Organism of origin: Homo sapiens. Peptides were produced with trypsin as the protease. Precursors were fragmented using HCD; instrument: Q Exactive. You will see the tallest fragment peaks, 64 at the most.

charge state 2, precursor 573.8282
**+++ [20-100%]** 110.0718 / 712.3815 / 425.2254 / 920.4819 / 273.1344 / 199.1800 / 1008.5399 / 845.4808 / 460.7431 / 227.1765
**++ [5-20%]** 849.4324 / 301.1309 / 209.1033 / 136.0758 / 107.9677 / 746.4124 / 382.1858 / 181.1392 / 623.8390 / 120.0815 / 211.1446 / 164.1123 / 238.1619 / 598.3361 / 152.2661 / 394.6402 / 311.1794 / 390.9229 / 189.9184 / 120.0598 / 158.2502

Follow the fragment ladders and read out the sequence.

From precursor m/z 573.8282 and charge 2+, the neutral mass comes to 1145.642 Da.

Take water plus a proton (19.018) as the start and read the y series from the C-terminus:
y1 181.1392: +162.1214 = R(+6.02)
y2 238.1619: +57.0227 = G
y(n) 598.3361: +360.1742 = unidentified residues
y(n) 712.3815: +114.0454 = N
y(n) 849.4324: +137.0509 = H
y(n) 920.4819: +71.0495 = A
From the final y ion to the whole peptide (MH+): 226.17 = a mass that would fit L/I + L/I

Reading, N- to C-terminus: <gap 226.17>AHN<gap 360.1742>GR[Label:13C(6)] (unresolved stretches are given as masses).

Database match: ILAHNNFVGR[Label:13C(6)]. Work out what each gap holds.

226.17 = IL (calculated 226.168)
360.1742 = NFV (calculated 360.180)
Total: 1145.640 Da calculated, 1145.642 Da from the precursor.

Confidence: high, 99%
Annotation: imm H = 110.07 | y6 = 712.38 | y7++ = 425.23 | y8 = 920.48 | a2 = 199.18 | y8++ = 460.74 | b2 = 227.18 | y7 = 849.43 | internal AH = 209.10 | y1 = 181.14 | imm F = 120.08 | y1-NH3 = 164.11 | y2 = 238.16 | y5 = 598.34